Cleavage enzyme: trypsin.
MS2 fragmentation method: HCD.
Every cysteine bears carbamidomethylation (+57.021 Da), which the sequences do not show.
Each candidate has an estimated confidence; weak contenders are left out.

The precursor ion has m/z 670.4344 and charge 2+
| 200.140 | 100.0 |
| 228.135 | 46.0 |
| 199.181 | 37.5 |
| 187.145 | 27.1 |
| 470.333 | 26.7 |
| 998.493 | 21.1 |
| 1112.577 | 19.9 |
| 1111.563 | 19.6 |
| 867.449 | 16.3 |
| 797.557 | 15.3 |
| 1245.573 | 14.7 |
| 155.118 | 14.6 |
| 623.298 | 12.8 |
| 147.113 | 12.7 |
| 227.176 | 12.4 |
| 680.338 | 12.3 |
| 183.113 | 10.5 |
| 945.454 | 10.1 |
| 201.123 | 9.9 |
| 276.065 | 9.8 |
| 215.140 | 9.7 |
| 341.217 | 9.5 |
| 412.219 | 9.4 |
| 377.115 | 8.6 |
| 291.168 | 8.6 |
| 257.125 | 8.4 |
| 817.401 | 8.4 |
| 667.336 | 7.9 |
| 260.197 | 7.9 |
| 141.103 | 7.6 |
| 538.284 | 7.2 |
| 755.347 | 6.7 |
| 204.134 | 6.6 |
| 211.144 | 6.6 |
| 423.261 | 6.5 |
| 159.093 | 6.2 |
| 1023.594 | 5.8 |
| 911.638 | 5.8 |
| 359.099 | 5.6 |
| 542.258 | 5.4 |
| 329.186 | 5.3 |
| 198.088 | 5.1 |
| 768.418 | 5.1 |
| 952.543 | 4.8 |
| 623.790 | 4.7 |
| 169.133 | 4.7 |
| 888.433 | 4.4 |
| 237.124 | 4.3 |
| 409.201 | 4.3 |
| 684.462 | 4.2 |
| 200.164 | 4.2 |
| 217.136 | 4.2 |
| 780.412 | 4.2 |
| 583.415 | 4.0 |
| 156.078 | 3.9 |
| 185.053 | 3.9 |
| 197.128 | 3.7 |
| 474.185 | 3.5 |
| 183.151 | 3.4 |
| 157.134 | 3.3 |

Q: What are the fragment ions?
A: y1 = 147.113, a2 = 187.145, b2-H2O = 197.128, b2 = 215.140, y2 = 260.197, b3 = 329.186, b4-H2O = 412.219, y4 = 470.333, y5 = 583.415, y6 = 684.462, y7 = 797.557

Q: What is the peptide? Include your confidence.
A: TLNTILTIPLIK (prob. 0.99)
Further peaks fit a co-eluting peptide: IICDTYGGWGAHGGGAFSGK, 3+, precursor 670.98. Ions: y2 = 204.134, b2 = 227.176, y3 = 291.168, y8 = 680.338, y9 = 817.401, y10 = 888.433, y11 = 945.454, y14 = 1245.573